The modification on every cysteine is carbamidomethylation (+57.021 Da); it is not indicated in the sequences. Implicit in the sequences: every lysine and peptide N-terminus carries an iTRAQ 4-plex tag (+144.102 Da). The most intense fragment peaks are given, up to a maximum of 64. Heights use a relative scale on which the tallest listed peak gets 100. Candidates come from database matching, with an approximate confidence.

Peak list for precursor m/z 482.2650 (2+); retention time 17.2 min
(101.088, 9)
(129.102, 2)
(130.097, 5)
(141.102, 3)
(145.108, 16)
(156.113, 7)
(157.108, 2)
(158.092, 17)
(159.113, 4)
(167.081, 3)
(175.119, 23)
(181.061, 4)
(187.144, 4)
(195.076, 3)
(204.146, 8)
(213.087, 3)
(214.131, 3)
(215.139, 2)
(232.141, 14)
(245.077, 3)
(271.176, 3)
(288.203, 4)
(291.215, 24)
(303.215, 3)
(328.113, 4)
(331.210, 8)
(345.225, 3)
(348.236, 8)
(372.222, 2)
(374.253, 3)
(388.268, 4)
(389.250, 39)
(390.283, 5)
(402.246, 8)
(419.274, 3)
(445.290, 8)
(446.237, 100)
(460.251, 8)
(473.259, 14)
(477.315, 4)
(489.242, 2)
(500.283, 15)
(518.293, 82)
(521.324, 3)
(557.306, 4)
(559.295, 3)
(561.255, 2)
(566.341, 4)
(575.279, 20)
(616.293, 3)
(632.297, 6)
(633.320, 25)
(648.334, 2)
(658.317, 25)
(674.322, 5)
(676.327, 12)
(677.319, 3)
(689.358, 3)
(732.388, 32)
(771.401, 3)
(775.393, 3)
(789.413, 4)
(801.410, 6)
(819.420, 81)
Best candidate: SVDETLR (99%)
Mods: only the fixed ones
Mass error: -0.0 ppm
Intensity explained: 66%
Backbone bonds with an ion: 6 of 6
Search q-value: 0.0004
Measured neutral mass: 962.515 Da
Order not fixed by the main ion series: none
Fragment ions:
| m/z | ion |
|---|---|
| 175.119 | y1 |
| 288.203 | y2 |
| 389.250 | y3 |
| 518.293 | y4 |
| 633.320 | y5 |
| 732.388 | y6 |
| 232.141 | b1 |
| 331.210 | b2 |
| 446.237 | b3 |
| 575.279 | b4 |
| 676.327 | b5 |
| 789.413 | b6 |
| 157.108 | y1-H2O |
| 158.092 | y1-NH3 |
| 271.176 | y2-NH3 |
| 372.222 | y3-NH3 |
| 500.283 | y4-H2O |
| 616.293 | y5-NH3 |
| 658.317 | b5-H2O |
| 771.401 | b6-H2O |
| 204.146 | a1 |
| 303.215 | a2 |
| 648.334 | a5 |
| 473.259 | parent-H2O++ |
| 187.144 | int(TL-CO) |
| 215.139 | int(TL) |
| 245.077 | int(DE) |
| 145.108 | intact tag |

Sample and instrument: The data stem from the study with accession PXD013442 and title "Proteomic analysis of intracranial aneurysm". The sample comes from Homo sapiens. Pooled tissue disrupted in liquid nitrogen, lysed in 0.5% SDS/100 mM TEAB, BCA assay; serum pooled and depleted with MARS-14 column; iTRAQ labelling; LC-MS/MS on LTQ Orbitrap. Experimental condition: material: brain vessel tissue; groups in itraq mix: control and three intracranial aneurysm subgroups (pooled). Digestion was done with trypsin. The peptide ions were fragmented by HCD; the mass spectrometer was LTQ Orbitrap.